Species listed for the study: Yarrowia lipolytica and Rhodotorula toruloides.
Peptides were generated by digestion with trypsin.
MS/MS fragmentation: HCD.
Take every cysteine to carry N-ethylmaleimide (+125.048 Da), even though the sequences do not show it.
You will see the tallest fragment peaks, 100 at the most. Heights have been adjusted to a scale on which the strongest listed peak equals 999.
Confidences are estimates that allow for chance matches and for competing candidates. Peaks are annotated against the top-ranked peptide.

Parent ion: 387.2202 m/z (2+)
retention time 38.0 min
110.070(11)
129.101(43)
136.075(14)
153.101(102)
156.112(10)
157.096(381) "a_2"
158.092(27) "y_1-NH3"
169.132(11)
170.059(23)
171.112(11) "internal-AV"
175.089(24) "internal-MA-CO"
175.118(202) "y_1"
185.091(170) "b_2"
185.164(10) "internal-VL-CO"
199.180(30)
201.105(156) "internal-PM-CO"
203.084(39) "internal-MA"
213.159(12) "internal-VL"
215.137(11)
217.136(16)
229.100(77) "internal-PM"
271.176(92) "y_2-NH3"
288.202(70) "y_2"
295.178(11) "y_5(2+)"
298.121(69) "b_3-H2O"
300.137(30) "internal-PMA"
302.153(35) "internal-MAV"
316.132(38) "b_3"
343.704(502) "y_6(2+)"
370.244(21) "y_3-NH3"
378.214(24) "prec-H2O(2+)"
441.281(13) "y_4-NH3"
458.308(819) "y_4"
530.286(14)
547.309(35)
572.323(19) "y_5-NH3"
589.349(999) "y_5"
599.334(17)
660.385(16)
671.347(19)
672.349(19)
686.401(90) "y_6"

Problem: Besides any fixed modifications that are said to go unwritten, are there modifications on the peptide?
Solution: No modifications to list.

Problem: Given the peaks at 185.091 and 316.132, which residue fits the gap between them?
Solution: Gap 131.041: methionine (M), residue mass 131.040.

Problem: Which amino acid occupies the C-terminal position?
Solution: That is arginine (R).

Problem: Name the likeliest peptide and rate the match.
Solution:
#1 SPMAVLR (confidence 0.98)

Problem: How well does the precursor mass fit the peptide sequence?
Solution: m/z (calc) = 387.2205; error = -0.9 ppm.

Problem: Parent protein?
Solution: Ribosome biogenesis protein YTM1 (YTM1, A0A2T0AAQ5, Rhodotorula toruloides), residues 292 to 298.